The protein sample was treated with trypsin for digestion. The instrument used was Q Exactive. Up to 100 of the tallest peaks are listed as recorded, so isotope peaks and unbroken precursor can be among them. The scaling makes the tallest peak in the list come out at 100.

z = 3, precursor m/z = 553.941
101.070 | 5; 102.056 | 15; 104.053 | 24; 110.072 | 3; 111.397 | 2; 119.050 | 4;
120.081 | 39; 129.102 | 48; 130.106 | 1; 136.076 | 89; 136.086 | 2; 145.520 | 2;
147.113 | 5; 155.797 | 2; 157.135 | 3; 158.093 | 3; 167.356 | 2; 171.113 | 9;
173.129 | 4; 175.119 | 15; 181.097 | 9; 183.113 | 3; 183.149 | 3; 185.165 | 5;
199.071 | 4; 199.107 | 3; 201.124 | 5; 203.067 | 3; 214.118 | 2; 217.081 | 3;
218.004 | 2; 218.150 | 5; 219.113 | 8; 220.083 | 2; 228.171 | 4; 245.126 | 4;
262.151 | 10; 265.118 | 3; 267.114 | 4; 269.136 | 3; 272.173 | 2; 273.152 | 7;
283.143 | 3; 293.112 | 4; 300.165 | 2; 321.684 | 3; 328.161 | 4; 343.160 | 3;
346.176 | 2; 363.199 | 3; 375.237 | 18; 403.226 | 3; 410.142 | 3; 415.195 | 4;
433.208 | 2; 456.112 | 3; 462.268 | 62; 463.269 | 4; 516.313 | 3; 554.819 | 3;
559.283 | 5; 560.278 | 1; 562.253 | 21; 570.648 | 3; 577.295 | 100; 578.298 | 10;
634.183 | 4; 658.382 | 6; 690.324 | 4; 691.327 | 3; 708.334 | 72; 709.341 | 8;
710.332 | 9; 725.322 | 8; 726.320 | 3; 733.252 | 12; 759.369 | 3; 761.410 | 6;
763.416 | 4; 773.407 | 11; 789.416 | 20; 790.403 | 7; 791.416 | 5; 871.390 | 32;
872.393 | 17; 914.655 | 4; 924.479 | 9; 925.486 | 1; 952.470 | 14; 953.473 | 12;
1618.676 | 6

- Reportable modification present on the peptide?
  None to report.

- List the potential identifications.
  KVPTFSEYMDSISR (confidence 0.99)

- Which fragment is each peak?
  y1 = 175.119, y2 = 262.151, y3 = 375.237, y4 = 462.268, y5 = 577.295, y6 = 708.334, y7 = 871.390, b2 = 228.171, b7 = 789.416, b8 = 952.470, y1-NH3 = 158.093, y2-NH3 = 245.126, y5-H2O = 559.283, y6-H2O = 690.324, b6-H2O++ = 321.684, a8 = 924.479, int. PT-CO = 171.113, int. SI-CO = 173.129, int. PT-H2O = 181.097, int. SI-H2O = 183.113, int. SE-H2O = 199.071, int. PT = 199.107, int. SI = 201.124, int. DS = 203.067, int. SE = 217.081, int. EY-CO = 265.118, int. EY = 293.112, int. PTF = 346.176, int. PTFS = 433.208, int. PTFSE = 562.253, immonium E = 102.056, immonium M = 104.053, immonium F = 120.081, immonium Y = 136.076, y4 iso1 = 463.269, y5 iso1 = 578.298, y6-H2O iso1 = 691.327, y6 iso1 = 709.341, y7 iso1 = 872.393, a8 iso1 = 925.486, b8 iso1 = 953.473

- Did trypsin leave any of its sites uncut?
  1 left uncut: after K1.

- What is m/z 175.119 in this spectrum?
  At m/z 175.119: y1, corresponding to the last residue (R), charge 1+.

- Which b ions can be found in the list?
  b2, b7 and b8.